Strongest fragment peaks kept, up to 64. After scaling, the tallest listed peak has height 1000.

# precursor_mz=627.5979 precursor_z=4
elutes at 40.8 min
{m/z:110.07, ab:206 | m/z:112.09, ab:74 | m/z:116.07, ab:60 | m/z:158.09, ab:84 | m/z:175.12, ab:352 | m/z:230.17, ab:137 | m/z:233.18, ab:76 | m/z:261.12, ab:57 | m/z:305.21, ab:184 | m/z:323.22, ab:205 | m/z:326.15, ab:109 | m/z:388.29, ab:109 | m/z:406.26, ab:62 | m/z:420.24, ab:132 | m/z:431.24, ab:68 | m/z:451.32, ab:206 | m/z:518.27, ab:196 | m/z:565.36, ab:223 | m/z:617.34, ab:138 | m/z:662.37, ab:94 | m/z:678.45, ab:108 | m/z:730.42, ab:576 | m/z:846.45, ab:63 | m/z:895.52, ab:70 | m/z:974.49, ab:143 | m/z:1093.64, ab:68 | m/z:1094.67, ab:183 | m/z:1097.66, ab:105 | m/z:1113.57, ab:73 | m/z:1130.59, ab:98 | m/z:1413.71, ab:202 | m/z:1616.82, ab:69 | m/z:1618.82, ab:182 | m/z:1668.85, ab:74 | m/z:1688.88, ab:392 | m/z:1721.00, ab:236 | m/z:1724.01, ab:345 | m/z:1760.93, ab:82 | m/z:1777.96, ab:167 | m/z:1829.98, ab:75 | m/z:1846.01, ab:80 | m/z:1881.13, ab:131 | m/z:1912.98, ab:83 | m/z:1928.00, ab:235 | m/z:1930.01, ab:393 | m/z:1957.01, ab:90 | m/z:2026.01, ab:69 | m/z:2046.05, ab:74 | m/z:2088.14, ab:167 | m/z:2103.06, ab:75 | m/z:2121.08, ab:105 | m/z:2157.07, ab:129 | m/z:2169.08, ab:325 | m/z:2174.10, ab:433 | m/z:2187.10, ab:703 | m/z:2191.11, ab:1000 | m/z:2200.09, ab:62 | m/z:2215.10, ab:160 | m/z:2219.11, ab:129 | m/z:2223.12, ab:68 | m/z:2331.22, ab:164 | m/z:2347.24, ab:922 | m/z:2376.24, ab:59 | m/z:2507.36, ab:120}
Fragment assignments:
112.09 Imm-R-NH3
158.09 y1-NH3
175.12 y1
305.21 whole tag
420.24 b1
431.24 y4
518.27 y5
617.34 y6
662.37 b3
730.42 y7
974.49 y9
1094.67 b4
1113.57 y10-NH3
1130.59 y10
1413.71 y13
1760.93 b10-NH3
1777.96 b10
1846.01 y14
2088.14 y16
2507.36 parent
Plausible peptides: {"(+304.21)-DLEK(+304.21)PGEREDLVSAGQR": "99%"}
Modifications: a TMTpro tag on the N-terminus and a TMTpro tag on K4
Bonds covered: 10 of 16
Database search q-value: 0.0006

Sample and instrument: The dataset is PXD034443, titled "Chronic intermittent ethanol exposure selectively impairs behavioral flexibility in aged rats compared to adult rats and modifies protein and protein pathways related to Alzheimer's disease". Taxon: Rattus norvegicus. Recorded for this sample: material: hippocampus; time: aged (70 weeks old at start); tmt mix: ethanol gavage and water gavage rats; fraction: 19. Protein digestion was performed with trypsin. The spectra were recorded on Q Exactive HF.